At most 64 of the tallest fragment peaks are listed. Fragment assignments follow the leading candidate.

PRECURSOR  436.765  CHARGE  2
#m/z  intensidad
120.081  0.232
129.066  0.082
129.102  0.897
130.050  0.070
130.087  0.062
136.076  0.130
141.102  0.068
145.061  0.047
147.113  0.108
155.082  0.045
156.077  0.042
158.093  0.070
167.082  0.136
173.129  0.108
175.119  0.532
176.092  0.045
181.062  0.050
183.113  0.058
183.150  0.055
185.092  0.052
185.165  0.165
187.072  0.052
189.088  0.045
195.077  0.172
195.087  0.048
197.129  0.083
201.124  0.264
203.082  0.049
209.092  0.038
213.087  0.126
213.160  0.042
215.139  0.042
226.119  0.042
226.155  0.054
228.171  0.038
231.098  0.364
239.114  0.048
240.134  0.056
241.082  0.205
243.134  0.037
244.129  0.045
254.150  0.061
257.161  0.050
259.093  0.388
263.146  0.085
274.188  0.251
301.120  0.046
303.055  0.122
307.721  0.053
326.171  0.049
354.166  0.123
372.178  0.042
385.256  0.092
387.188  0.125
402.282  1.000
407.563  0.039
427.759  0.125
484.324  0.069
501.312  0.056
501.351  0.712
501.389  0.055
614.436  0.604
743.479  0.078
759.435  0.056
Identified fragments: 175.119 (y1), 274.188 (y2), 402.282 (y3), 501.351 (y4), 614.436 (y5), 307.721 (y5++), 743.479 (y6), 259.093 (b2), 372.178 (b3), 158.093 (y1-NH3), 257.161 (y2-NH3), 385.256 (y3-NH3), 484.324 (y4-NH3), 241.082 (b2-H2O), 354.166 (b3-H2O), 231.098 (a2), 427.759 (parent-H2O++), 185.165 (internal-LV-CO), 213.160 (internal-LV), 215.139 (internal-EL-CO), 228.171 (internal-VK), 243.134 (internal-EL)
Interpretation: EELVKVR
P(correct): 99%
Other possibilities: nothing close
Formula: C38H69N11O12
Theoretical neutral mass: 871.5127 Da
Explained intensity: 55%
Bond coverage: 6 of 6
Species: Homo sapiens

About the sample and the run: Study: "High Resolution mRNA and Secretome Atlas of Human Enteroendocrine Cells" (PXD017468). Species sampled: Homo sapiens. Sample details: material: organoid conditioned medium; treatment: forskolin; dose: 10 µM; time: 24 h secretion after 5 days differentiation; extract: 10 kDa filtrate, endogenous peptides. Enzyme used for proteolysis: trypsin. The instrument was Q Exactive HF, and the fragmentation method was HCD.